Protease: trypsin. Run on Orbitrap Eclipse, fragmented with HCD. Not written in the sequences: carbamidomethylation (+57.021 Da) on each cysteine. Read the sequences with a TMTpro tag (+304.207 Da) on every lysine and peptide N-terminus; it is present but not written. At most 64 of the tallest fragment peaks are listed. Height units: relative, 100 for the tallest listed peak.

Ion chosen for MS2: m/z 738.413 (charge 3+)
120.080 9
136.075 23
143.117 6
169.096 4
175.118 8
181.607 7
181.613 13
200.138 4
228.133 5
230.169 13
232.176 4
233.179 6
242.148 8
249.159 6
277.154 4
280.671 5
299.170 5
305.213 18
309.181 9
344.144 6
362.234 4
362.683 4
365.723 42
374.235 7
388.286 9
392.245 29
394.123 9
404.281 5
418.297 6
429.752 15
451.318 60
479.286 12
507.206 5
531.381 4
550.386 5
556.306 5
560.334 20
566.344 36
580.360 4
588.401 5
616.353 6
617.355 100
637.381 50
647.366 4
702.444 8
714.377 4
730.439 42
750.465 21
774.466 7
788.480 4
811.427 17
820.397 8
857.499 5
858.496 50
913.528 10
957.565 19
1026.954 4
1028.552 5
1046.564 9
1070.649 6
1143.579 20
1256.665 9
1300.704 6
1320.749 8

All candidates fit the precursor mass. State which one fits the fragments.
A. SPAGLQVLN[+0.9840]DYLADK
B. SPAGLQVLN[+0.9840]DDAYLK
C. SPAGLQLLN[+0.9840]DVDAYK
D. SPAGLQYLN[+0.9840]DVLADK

A.

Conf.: 0.99
Interpreted peaks: 136.075 (imm Y), 169.096 (int. PA), 200.138 (int. QV-CO), 228.133 (int. QV), 242.148 (int. LQ), 249.159 (int. YL-CO), 277.154 (int. YL), 299.170 (int. GLQ), 305.213 (cleaved tag), 344.144 (int. LN[+0.9840]D), 392.245 (b1), 394.123 (int. N[+0.9840]DY), 451.318 (y1), 507.206 (int. LN[+0.9840]DY), 560.334 (b3), 566.344 (y2), 617.355 (b4), 637.381 (y3), 702.444 (a5), 730.439 (b5), 750.465 (y4), 858.496 (b6), 913.528 (y5), 957.565 (b7), 1028.552 (y6), 1070.649 (b8), 1143.579 (y7), 1256.665 (y8), 1300.704 (b10)